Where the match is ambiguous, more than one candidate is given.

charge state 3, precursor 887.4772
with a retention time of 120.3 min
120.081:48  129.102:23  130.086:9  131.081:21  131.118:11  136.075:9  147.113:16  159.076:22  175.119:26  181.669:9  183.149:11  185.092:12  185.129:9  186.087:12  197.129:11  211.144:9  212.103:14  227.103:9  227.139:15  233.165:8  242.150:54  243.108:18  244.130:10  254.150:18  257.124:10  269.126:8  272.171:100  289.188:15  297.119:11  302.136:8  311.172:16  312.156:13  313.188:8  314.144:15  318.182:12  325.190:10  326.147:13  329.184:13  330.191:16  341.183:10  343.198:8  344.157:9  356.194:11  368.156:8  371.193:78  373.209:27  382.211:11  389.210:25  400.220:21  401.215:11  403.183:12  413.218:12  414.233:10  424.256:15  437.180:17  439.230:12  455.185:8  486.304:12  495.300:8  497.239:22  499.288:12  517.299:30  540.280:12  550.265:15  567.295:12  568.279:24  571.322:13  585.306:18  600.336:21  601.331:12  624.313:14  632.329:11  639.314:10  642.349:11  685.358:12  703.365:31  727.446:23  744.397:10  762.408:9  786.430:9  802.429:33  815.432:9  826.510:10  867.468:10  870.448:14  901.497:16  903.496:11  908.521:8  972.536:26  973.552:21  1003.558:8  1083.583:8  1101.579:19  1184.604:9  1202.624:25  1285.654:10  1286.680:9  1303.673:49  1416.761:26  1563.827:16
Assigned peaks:
147.113 y(1) +K
389.210 y(3) +P(ox)E
517.299 y(4) +K
632.329 y(5) +D
703.365 y(6) +A
802.429 y(7) +V
901.497 y(8) +V
972.536 y(9) +A
1101.579 y(10) +E
1202.624 y(11) +T
1303.673 y(12) +T
1416.761 y(13) +L
1563.827 y(14) +F
867.468 y(16)++ +GL
159.076 b(2) +SA
400.220 b(4) +LQ
585.306 b(6) +NA
129.102 y(1)-H2O
130.086 y(1)-NH3
371.193 y(3)-H2O
499.288 y(4)-H2O
685.358 y(6)-H2O
1083.583 y(10)-H2O
1184.604 y(11)-H2O
1285.654 y(12)-H2O
254.150 b(3)-H2O
382.211 b(4)-H2O
497.239 b(5)-NH3
567.295 b(6)-H2O
568.279 b(6)-NH3
639.314 b(7)-NH3
131.081 a(2)
185.129 internal-AL
186.087 internal-NA
242.150 internal-LQ
243.108 internal-QN
244.130 internal-DK
257.124 internal-NAA
302.136 internal-TEA
313.188 internal-ALQ
314.144 internal-QNA
318.182 internal-GLF
329.184 internal-SIAG
343.198 internal-AASI
344.157 internal-NAAS
356.194 internal-LQN
403.183 internal-TTEA
414.233 internal-VADK
120.081 imm. F
First choice: SALQNAASIAGLFLTTEAVVADKP(ox)EK
Certainty: 0.75
Neutral mass: 2659.410 Da

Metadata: Source organism: Mycobacterium tuberculosis H37Rv. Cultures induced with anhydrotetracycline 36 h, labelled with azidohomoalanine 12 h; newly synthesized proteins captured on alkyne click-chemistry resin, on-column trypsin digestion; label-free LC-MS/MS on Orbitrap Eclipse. The protein sample was treated with trypsin for digestion. Acquisition instrument: Orbitrap Eclipse.